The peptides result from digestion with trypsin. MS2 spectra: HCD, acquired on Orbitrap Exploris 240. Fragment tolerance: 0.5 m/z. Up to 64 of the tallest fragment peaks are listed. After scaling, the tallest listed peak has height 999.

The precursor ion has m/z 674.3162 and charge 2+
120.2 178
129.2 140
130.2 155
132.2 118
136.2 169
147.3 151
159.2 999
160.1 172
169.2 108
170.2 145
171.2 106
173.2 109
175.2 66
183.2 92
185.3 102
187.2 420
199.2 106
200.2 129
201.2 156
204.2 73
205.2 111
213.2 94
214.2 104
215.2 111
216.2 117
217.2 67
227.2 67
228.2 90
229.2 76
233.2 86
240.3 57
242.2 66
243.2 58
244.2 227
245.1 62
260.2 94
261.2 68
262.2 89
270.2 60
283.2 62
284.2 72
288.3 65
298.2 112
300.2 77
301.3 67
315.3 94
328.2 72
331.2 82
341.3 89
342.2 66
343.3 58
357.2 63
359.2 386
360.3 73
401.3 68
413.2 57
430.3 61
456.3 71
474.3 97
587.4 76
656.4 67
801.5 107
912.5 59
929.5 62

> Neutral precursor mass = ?
1346.618 Da; that is (m/z − 1.00728) times 2.

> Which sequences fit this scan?
1) MTWQDVLDPDK 99%

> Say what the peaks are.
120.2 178 ?
129.2 140 y1-18
130.2 155 y1-17
132.2 118 ?
136.2 169 ?
147.3 151 y1
159.2 999 imm. W
160.1 172 ?
169.2 108 ?
170.2 145 ?
171.2 106 ?
173.2 109 ?
175.2 66 ?
183.2 92 ?
185.3 102 ?
187.2 420 ?
199.2 106 ?
200.2 129 ?
201.2 156 ?
204.2 73 ?
205.2 111 a2
213.2 94 ?
214.2 104 ?
215.2 111 b2-18
216.2 117 ?
217.2 67 ?
227.2 67 ?
228.2 90 ?
229.2 76 ?
233.2 86 b2
240.3 57 ?
242.2 66 ?
243.2 58 ?
244.2 227 y2-18
245.1 62 ?
260.2 94 ?
261.2 68 ?
262.2 89 y2
270.2 60 ?
283.2 62 ?
284.2 72 ?
288.3 65 ?
298.2 112 ?
300.2 77 ?
301.3 67 ?
315.3 94 ?
328.2 72 ?
331.2 82 ?
341.3 89 y3-18
342.2 66 ?
343.3 58 ?
357.2 63 ?
359.2 386 y3
360.3 73 y3 13C
401.3 68 ?
413.2 57 ?
430.3 61 ?
456.3 71 ?
474.3 97 y4
587.4 76 y5
656.4 67 ?
801.5 107 y7
912.5 59 y8-17
929.5 62 y8

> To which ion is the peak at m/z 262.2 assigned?
The ion at m/z 262.2 is y2, corresponding to the last 2 residues (DK), charge 1+.